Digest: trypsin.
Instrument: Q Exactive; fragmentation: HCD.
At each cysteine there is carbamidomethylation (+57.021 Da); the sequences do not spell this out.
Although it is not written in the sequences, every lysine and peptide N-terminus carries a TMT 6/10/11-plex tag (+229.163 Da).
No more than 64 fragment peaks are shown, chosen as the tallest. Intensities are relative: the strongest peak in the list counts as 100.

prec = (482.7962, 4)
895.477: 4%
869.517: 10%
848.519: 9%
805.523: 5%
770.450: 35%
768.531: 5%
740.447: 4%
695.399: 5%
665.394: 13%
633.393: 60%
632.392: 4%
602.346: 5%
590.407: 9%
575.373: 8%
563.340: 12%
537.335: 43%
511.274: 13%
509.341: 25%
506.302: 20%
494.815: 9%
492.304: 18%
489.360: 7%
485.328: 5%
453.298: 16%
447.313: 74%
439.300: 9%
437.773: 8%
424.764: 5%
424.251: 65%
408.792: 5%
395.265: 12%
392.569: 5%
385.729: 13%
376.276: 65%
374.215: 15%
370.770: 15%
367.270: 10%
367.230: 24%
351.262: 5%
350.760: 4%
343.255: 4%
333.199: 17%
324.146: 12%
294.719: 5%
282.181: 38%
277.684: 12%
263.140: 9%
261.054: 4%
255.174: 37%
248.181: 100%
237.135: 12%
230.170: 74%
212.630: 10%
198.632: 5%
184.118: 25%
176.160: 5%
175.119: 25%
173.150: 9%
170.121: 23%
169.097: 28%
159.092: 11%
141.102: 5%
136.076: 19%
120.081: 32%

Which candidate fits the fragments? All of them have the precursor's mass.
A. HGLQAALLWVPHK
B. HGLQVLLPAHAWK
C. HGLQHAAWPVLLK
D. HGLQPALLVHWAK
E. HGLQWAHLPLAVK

Answer: D

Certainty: confident
Fragment ions: 447.313 (y2), 230.170 (cleaved tag), 376.276 (y1), 424.251 (b2), 633.393 (y3), 537.335 (b3), 282.181 (internal-PAL), 770.450 (y4), 169.097 (internal-PA), 184.118 (b1(2+)), 509.341 (a3), 367.230 (b1), 333.199 (b4(2+)), 385.729 (y4(2+)), 665.394 (b4), 237.135 (internal-VH), 395.265 (internal-PALL), 324.146 (internal-HW), 159.092 (imm. W), 212.630 (b2(2+)), 869.517 (y5), 141.102 (internal-PA-CO), 632.392 (y9(2+))